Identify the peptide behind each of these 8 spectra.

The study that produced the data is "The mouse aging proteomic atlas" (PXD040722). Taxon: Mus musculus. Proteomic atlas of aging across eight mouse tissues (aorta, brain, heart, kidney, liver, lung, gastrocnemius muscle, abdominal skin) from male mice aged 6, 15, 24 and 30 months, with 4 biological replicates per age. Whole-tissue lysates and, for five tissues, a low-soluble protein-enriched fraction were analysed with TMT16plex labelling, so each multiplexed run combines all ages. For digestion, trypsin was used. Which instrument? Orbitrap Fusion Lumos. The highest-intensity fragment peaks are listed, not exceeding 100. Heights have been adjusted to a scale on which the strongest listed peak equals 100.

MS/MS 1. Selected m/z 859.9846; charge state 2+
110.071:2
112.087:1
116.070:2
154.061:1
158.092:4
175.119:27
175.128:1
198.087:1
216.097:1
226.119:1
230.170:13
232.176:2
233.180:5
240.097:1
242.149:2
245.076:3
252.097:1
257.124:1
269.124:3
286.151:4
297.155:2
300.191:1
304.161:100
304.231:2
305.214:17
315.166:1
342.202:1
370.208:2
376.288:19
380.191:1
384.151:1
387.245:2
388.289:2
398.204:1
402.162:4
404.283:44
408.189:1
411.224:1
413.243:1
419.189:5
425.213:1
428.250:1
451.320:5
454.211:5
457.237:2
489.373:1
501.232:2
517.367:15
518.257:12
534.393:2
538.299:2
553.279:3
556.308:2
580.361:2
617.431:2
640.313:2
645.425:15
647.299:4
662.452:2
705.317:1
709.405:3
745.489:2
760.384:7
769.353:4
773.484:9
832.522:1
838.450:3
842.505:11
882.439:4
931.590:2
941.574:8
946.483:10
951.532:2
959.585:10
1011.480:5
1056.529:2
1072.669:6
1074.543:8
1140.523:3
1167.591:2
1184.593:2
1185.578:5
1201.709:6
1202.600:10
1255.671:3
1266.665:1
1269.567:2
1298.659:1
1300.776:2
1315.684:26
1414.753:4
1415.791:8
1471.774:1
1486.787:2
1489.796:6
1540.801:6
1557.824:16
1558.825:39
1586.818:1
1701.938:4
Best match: [+304.2071]-VLQQSVLEVDER
Estimated confidence: confident
Assignments: 112.087 = imm(R-NH3) | 158.092 = y1-NH3 | 175.119 = y1 | 198.087 = int(QS-H2O) | 216.097 = int(QS) | 242.149 = int(LQ) | 245.076 = int(DE) | 257.124 = int(QQ) | 286.151 = y2-H2O | 297.155 = int(QSV-H2O) | 300.191 = int(SVL) | 304.161 = y2 | 305.214 = cleaved tag | 315.166 = int(QSV) | 342.202 = int(VLE) | 370.208 = int(LQQ) | 376.288 = a1 | 402.162 = y3-NH3 | 404.283 = b1 | 419.189 = y3 | 428.250 = int(QSVL) | 457.237 = int(LQQS) | 489.373 = a2 | 501.232 = y4-NH3 | 517.367 = b2 | 518.257 = y4 | 617.431 = a3 | 645.425 = b3 | 647.299 = y5 | 745.489 = a4 | 760.384 = y6 | 773.484 = b4 | 842.505 = b5-H2O | 931.590 = a6 | 941.574 = b6-H2O | 946.483 = y8 | 959.585 = b6 | 1056.529 = y9-H2O | 1072.669 = b7 | 1074.543 = y9 | 1184.593 = y10-H2O | 1185.578 = y10-NH3 | 1201.709 = b8 | 1202.600 = y10 | 1298.659 = y11-NH3 | 1300.776 = b9 | 1315.684 = y11

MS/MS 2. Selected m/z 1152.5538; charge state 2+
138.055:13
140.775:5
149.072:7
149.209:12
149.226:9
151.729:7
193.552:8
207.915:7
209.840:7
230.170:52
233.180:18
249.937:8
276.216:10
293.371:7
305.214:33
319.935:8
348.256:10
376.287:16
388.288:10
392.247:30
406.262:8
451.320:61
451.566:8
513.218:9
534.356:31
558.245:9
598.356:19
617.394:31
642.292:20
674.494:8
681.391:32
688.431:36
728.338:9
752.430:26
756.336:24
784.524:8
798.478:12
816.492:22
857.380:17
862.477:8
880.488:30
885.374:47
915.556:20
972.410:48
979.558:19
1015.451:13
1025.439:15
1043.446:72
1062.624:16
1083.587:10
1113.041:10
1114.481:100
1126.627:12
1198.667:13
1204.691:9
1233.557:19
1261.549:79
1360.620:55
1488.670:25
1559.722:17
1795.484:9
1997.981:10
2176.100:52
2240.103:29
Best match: [+304.2071]-SC[+45.9877]TNESAAFVQAM[+15.9949]M[+15.9949]K[+304.2071]
Estimated confidence: probable
Assignments: 305.214 = cleaved tag | 392.247 = b1 | 451.320 = y1 | 534.356 = y2-CH4SO | 598.356 = y2 | 642.292 = b3 | 681.391 = y3-CH4SO | 728.338 = a4 | 752.430 = y4-CH4SO | 756.336 = b4 | 857.380 = a5 | 880.488 = y5-CH4SO | 885.374 = b5 | 972.410 = b6 | 979.558 = y6-CH4SO | 1015.451 = a7 | 1025.439 = b7-H2O | 1043.446 = b7 | 1114.481 = b8 | 1126.627 = y7-CH4SO | 1233.557 = a9 | 1261.549 = b9 | 1360.620 = b10 | 1488.670 = b11 | 1559.722 = b12

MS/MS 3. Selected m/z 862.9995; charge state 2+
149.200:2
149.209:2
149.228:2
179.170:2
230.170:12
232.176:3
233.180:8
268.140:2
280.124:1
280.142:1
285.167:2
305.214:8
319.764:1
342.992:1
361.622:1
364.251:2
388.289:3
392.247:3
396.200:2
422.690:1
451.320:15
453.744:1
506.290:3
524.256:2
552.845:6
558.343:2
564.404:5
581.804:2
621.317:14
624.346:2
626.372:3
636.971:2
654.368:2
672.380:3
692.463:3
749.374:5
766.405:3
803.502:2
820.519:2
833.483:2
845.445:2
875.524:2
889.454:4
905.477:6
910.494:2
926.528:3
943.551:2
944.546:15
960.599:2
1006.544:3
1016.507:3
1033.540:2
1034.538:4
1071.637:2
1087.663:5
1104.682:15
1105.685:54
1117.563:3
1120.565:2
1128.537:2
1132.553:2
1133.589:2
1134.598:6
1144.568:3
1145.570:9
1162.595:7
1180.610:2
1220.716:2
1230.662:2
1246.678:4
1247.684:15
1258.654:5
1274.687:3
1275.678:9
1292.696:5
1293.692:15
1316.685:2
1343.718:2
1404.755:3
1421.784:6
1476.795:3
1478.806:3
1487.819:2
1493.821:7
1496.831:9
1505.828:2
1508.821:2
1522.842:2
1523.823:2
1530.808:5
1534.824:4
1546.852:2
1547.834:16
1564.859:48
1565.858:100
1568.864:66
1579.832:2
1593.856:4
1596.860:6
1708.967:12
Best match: [+304.2071]-SNDQRQQIK[+304.2071]
Estimated confidence: probable
Assignments: 305.214 = cleaved tag | 364.251 = a1 | 392.247 = b1 | 451.320 = y1 | 506.290 = b2 | 552.845 = y6++ | 564.404 = y2 | 621.317 = b3 | 692.463 = y3 | 749.374 = b4 | 803.502 = y4-NH3 | 820.519 = y4 | 905.477 = b5 | 1016.507 = b6-NH3 | 1033.540 = b6 | 1087.663 = y6-NH3 | 1104.682 = y6 | 1144.568 = b7-NH3 | 1246.678 = a8 | 1274.687 = b8

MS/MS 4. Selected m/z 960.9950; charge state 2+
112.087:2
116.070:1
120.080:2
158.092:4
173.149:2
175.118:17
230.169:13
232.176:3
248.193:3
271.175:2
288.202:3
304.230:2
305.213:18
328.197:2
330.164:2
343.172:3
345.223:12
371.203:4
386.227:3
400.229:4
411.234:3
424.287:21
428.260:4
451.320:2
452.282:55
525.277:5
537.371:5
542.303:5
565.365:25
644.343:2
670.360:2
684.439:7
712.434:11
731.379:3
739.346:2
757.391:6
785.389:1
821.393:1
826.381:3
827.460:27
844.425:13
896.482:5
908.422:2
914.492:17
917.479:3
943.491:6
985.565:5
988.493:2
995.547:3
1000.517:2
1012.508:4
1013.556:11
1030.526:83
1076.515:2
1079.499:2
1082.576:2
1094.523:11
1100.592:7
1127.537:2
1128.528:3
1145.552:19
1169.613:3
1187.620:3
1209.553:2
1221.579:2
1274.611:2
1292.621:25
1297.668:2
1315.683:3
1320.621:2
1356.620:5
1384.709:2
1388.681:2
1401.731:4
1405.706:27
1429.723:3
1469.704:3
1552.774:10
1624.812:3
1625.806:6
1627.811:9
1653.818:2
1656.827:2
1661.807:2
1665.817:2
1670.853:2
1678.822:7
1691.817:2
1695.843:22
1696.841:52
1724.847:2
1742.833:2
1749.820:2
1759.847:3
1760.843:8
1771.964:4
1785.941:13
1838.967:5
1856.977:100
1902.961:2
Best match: [+304.2071]-FLFDSVSSQNM[+15.9949]GLR
Estimated confidence: confident
Assignments: 112.087 = imm(R-NH3) | 120.080 = imm(F) | 158.092 = y1-NH3 | 175.118 = y1 | 271.175 = y2-NH3 | 288.202 = y2 | 305.213 = cleaved tag | 328.197 = y3-NH3 | 345.223 = y3 | 424.287 = a1 | 428.260 = y4-CH4SO | 452.282 = b1 | 537.371 = a2 | 542.303 = y5-CH4SO | 565.365 = b2 | 670.360 = y6-CH4SO | 684.439 = a3 | 712.434 = b3 | 757.391 = y7-CH4SO | 821.393 = y7 | 827.460 = b4 | 844.425 = y8-CH4SO | 896.482 = b5-H2O | 908.422 = y8 | 914.492 = b5 | 943.491 = y9-CH4SO | 985.565 = a6 | 995.547 = b6-H2O | 1013.556 = b6 | 1030.526 = y10-CH4SO | 1076.515 = y10-H2O | 1082.576 = b7-H2O | 1094.523 = y10 | 1100.592 = b7 | 1145.552 = y11-CH4SO | 1169.613 = b8-H2O | 1187.620 = b8 | 1209.553 = y11 | 1292.621 = y12-CH4SO | 1297.668 = b9-H2O | 1315.683 = b9 | 1356.620 = y12 | 1401.731 = a10 | 1405.706 = y13-CH4SO | 1429.723 = b10 | 1469.704 = y13

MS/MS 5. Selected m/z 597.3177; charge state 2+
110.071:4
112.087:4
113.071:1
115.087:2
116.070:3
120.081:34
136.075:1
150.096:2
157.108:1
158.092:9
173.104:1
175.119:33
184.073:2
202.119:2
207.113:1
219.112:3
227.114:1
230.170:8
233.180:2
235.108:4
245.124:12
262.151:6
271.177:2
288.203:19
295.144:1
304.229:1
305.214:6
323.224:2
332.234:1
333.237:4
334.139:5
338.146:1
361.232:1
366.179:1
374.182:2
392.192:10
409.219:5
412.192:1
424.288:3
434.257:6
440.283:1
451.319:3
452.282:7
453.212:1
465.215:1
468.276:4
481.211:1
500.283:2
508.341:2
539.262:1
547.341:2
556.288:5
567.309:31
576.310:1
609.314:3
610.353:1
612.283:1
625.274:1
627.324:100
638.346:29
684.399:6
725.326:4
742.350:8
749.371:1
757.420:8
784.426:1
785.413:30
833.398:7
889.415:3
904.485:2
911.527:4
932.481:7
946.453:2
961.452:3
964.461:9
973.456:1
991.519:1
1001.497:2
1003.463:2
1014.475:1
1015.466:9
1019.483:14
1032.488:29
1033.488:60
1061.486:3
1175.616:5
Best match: [+304.2071]-FDAFFSR
Estimated confidence: confident
Assignments: 112.087 = imm(R-NH3) | 120.081 = imm(F) | 157.108 = y1-H2O | 158.092 = y1-NH3 | 175.119 = y1 | 207.113 = int(FS-CO) | 219.112 = int(AF) | 235.108 = int(FS) | 245.124 = y2-NH3 | 262.151 = y2 | 295.144 = int(FF) | 305.214 = cleaved tag | 334.139 = int(DAF) | 366.179 = int(AFF) | 392.192 = y3-NH3 | 409.219 = y3 | 424.288 = a1 | 452.282 = b1 | 453.212 = int(AFFS) | 481.211 = int(DAFF) | 539.262 = y4-NH3 | 556.288 = y4 | 567.309 = b2 | 609.314 = y5-H2O | 610.353 = a3 | 627.324 = y5 | 638.346 = b3 | 725.326 = y6-NH3 | 742.350 = y6 | 757.420 = a4 | 785.413 = b4 | 904.485 = a5 | 932.481 = b5 | 1001.497 = b6-H2O

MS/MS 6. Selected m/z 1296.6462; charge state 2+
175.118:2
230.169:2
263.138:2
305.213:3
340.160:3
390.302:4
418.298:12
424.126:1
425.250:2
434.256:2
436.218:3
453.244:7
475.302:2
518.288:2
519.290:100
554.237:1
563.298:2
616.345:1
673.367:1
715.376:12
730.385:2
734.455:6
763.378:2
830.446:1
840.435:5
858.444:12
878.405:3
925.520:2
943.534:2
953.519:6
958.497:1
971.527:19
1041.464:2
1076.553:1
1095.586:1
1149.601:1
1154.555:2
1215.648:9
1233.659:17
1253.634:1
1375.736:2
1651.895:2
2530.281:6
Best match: [+304.2071]-EEAEDYLVQGGM[+15.9949]TDGLYLLR
Estimated confidence: probable
Assignments: 175.118 = y1 | 305.213 = cleaved tag | 434.256 = b1 | 563.298 = b2 | 734.455 = y6 | 763.378 = b4 | 878.405 = b5 | 1041.464 = b6 | 1154.555 = b7

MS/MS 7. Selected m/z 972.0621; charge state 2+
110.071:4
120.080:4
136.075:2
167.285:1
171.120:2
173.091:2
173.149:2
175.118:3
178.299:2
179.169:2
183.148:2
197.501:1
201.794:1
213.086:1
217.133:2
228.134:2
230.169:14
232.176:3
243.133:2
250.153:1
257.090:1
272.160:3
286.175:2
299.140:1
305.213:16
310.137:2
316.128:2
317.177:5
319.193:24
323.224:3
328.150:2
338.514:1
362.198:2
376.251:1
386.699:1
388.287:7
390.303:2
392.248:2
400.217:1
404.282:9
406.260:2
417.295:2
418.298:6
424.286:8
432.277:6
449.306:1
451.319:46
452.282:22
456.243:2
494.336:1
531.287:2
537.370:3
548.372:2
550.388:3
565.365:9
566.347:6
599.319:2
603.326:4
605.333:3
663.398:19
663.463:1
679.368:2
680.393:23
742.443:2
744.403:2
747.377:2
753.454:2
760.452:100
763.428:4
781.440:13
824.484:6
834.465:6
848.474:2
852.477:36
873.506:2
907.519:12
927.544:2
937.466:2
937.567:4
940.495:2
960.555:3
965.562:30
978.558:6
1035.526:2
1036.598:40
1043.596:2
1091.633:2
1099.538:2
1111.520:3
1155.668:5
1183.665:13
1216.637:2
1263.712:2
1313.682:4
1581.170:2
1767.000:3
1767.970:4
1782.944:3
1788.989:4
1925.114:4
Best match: [+304.2071]-FLDTALAFPPDK[+304.2071]
Estimated confidence: confident
Assignments: 120.080 = imm(F) | 173.091 = int(TA) | 213.086 = int(PD) | 286.175 = int(TAL) | 305.213 = cleaved tag | 310.137 = int(PPD) | 424.286 = a1 | 451.319 = y1 | 452.282 = b1 | 537.370 = a2 | 565.365 = b2 | 566.347 = y2 | 663.398 = y3 | 680.393 = b3 | 742.443 = y4-H2O | 760.452 = y4 | 763.428 = b4-H2O | 781.440 = b4 | 824.484 = a5 | 834.465 = b5-H2O | 852.477 = b5 | 907.519 = y5 | 937.567 = a6 | 960.555 = y6-H2O | 965.562 = b6 | 978.558 = y6 | 1036.598 = b7 | 1091.633 = y7 | 1155.668 = a8 | 1183.665 = b8

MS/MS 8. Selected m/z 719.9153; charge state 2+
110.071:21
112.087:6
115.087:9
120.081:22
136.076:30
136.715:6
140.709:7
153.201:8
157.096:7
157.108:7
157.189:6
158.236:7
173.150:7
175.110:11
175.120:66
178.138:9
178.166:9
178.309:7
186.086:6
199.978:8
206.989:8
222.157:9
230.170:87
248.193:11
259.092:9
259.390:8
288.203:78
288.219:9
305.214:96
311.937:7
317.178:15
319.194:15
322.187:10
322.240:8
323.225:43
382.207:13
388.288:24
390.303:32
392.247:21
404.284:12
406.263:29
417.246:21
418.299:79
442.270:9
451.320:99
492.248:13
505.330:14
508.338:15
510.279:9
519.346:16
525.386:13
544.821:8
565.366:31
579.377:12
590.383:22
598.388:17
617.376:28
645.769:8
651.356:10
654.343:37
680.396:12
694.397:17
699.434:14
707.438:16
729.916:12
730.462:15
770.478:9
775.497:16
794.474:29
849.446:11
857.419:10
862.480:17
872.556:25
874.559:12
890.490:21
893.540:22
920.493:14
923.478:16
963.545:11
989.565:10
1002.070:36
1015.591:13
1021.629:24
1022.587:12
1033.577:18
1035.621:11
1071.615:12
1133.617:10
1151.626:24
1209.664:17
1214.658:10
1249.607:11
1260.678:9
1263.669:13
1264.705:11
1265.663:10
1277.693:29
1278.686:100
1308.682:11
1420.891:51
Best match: [+304.2071]-TLAFGVEELR
Estimated confidence: confident
Assignments: 112.087 = imm(R-NH3) | 120.081 = imm(F) | 157.108 = y1-H2O | 175.120 = y1 | 288.203 = y2 | 305.214 = cleaved tag | 406.263 = b1 | 417.246 = y3 | 519.346 = b2 | 590.383 = b3 | 794.474 = b5 | 849.446 = y7 | 893.540 = b6 | 920.493 = y8 | 1022.587 = b7 | 1033.577 = y9 | 1133.617 = b8-H2O | 1151.626 = b8 | 1264.705 = b9